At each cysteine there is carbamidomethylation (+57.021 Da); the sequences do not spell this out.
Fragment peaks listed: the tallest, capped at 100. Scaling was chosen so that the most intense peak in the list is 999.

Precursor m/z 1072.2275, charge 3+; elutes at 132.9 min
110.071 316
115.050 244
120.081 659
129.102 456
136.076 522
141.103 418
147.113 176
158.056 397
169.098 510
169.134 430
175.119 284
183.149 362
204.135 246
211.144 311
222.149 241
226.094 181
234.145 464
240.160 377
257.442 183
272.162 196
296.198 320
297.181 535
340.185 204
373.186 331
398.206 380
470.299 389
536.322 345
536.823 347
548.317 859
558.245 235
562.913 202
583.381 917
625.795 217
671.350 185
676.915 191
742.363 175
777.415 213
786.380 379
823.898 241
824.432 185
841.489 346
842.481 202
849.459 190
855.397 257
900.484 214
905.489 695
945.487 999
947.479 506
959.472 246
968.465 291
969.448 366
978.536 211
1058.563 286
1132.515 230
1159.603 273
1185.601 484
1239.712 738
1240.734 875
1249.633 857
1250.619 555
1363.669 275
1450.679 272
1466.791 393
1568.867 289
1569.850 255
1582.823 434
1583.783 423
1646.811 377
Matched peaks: y1 at 175.119 | y4 at 548.317 | y7 at 905.489 | y11 at 1363.669 | y12 at 1450.679 | y14 at 1646.811 | y14 2+ at 823.898 | b4 at 470.299 | b5 at 583.381 | b14 at 1568.867 | y7-CH4SO at 841.489 | y21-H2O 2+ at 1185.601 | b3-NH3 at 340.185 | int PFQ at 373.186 | int PVSN at 398.206 | int PFQGQL at 671.350 | imm. F at 120.081 | imm. Y at 136.076
Assignment: KDILLPFQGQLDSIPVSNPSCPM(ox)IPLYR, probability 90%
Modified residues: oxidation on M23; Mass error: +1.3 ppm; Matched intensity: 30%; Bond coverage: 8 of 27; Source protein: Carboxypeptidase M (CPM, P14384); Protein positions: 390-417; Protein's organism: Homo sapiens; Neutral mass: 3213.661 Da; Order not fixed by the main ion series: K1-L4, P6-I14, P15-V16, N18-C21, P22-I24, P25-Y27

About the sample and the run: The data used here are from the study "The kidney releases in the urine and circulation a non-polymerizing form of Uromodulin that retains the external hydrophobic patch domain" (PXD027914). Source organism: Homo sapiens. Sample conditions: material: urine; method: Orbitrap Exploris 480, FAIMS 3 compensation voltages, 180 min gradient. Digestion: trypsin. Peptides were fragmented with HCD.